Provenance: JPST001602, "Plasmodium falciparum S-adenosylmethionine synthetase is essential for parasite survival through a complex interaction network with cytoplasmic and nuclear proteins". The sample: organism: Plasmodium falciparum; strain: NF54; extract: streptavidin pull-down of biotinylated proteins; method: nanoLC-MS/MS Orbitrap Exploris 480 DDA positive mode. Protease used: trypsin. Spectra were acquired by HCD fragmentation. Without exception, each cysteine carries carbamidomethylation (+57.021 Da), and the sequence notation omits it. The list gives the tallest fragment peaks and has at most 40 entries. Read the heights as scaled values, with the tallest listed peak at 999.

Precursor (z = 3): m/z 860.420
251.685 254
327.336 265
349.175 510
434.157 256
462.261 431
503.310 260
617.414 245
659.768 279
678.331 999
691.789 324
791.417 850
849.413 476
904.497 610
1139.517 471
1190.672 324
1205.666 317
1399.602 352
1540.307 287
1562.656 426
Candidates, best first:
1. GETINELHNMMEYLILSEISDK (very likely, 90%)
Monoisotopic mass: 2578.2295 Da
Matched intensity: 63%
Bond coverage: 8 of 21
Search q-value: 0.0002
Precursor neutral mass: 2578.238 Da
Assigned peaks: y6 678.331, y7 791.417, y8 904.497, y3 349.175, b10 1139.517, y4 462.261, b13 1562.656, b12 1399.602, b12-NH3^2 691.789